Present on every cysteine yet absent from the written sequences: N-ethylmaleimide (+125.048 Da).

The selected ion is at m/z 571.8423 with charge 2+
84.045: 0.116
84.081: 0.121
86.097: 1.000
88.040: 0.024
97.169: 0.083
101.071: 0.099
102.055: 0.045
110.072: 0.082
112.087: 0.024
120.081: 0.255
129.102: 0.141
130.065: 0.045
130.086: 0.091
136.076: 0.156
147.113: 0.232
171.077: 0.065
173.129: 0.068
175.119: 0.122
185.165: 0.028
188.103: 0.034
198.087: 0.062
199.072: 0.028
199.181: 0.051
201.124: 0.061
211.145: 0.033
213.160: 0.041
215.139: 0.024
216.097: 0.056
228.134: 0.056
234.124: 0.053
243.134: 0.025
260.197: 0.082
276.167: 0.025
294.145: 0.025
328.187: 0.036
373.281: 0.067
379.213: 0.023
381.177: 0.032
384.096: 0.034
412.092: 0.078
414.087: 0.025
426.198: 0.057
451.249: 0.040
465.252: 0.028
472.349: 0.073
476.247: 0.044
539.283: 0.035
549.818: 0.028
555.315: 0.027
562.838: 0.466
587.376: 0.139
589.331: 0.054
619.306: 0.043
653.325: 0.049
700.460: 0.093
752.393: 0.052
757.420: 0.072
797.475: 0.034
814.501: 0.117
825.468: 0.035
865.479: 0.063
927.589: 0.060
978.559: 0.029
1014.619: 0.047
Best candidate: QSLNIDVLIK
Assignment confidence: 0.99
Modified residues: none
Formula: C51H91N13O16
Error: -0.5 ppm
Share of listed intensity explained: 69%
Backbone bonds with an ion: 9 of 9
Residues the ladder does not order: none
Peak annotations:
84.045: 0.116 "imm(Q-NH3)"
84.081: 0.121 "imm(K-NH3)"
86.097: 1.000 "imm(L/I)"
88.040: 0.024 "imm(D)"
97.169: 0.083 "unassigned"
101.071: 0.099 "a1"
102.055: 0.045 "unassigned"
110.072: 0.082 "unassigned"
112.087: 0.024 "unassigned"
120.081: 0.255 "unassigned"
129.102: 0.141 "y1-H2O"
130.065: 0.045 "unassigned"
130.086: 0.091 "y1-NH3"
136.076: 0.156 "unassigned"
147.113: 0.232 "y1"
171.077: 0.065 "unassigned"
173.129: 0.068 "internal-SL-CO"
175.119: 0.122 "unassigned"
185.165: 0.028 "internal-VL-CO"
188.103: 0.034 "a2"
198.087: 0.062 "b2-H2O"
199.072: 0.028 "b2-NH3"
199.181: 0.051 "unassigned"
201.124: 0.061 "internal-SL"
211.145: 0.033 "unassigned"
213.160: 0.041 "internal-VL"
215.139: 0.024 "unassigned"
216.097: 0.056 "b2"
228.134: 0.056 "internal-LN"
234.124: 0.053 "unassigned"
243.134: 0.025 "unassigned"
260.197: 0.082 "y2"
276.167: 0.025 "unassigned"
294.145: 0.025 "unassigned"
328.187: 0.036 "internal-IDV"
373.281: 0.067 "y3"
379.213: 0.023 "unassigned"
381.177: 0.032 "unassigned"
384.096: 0.034 "unassigned"
412.092: 0.078 "unassigned"
414.087: 0.025 "unassigned"
426.198: 0.057 "b4-NH3"
451.249: 0.040 "unassigned"
465.252: 0.028 "unassigned"
472.349: 0.073 "y4"
476.247: 0.044 "unassigned"
539.283: 0.035 "b5-NH3"
549.818: 0.028 "unassigned"
555.315: 0.027 "unassigned"
562.838: 0.466 "precursor-H2O 2+"
587.376: 0.139 "y5"
589.331: 0.054 "unassigned"
619.306: 0.043 "unassigned"
653.325: 0.049 "b6-H2O"
700.460: 0.093 "y6"
752.393: 0.052 "b7-H2O"
757.420: 0.072 "unassigned"
797.475: 0.034 "y7-NH3"
814.501: 0.117 "y7"
825.468: 0.035 "unassigned"
865.479: 0.063 "b8-H2O"
927.589: 0.060 "y8"
978.559: 0.029 "b9-H2O"
1014.619: 0.047 "y9"

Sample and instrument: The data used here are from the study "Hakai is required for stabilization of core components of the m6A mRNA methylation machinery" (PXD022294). Biological source: Drosophila melanogaster. The protease here was trypsin. Tandem mass spectra were obtained on Q Exactive Plus by means of HCD fragmentation.